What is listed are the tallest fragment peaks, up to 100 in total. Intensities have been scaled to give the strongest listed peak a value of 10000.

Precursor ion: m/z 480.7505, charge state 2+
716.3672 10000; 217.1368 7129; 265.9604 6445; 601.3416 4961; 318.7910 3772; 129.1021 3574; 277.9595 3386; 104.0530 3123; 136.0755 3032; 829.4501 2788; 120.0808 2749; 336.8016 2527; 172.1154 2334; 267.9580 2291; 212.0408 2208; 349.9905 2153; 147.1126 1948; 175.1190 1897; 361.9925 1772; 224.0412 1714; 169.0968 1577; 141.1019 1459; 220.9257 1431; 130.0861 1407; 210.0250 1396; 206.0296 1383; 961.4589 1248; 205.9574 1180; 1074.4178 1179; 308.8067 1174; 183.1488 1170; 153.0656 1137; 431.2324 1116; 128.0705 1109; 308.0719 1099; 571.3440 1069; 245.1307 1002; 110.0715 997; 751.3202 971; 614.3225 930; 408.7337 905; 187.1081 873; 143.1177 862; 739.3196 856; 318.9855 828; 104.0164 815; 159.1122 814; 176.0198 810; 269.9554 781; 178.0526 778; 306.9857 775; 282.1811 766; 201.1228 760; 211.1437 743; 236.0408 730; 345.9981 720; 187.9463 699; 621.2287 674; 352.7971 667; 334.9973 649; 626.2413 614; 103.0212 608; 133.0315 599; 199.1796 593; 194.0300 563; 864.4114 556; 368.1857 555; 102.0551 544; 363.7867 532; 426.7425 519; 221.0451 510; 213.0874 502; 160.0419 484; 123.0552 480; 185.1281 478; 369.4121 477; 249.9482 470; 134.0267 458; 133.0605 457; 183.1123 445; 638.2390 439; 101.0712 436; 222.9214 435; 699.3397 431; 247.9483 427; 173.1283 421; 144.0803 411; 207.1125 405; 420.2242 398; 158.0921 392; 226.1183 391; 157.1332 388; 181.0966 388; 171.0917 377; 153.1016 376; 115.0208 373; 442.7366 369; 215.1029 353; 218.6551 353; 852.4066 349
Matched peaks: 716.3672 [y6] | 217.1368 [a2] | 601.3416 [y5] | 104.0530 [imm M] | 829.4501 [y7] | 175.1190 [y1] | 431.2324 [y3] | 245.1307 [b2] | 101.0712 [imm Q] | 699.3397 [y6-NH3] | 158.0921 [y1-NH3]
Match: MLDGLQQR
Conf.: fairly confident
Modified residues: none
Calculated monoisotopic mass: 959.4859 Da
Bonds covered: 5 of 7
Measured neutral mass: 959.486 Da

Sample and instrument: Proteolysis: trypsin. Processing: isotope clusters collapsed and converted to charge 1; other peaks left as measured.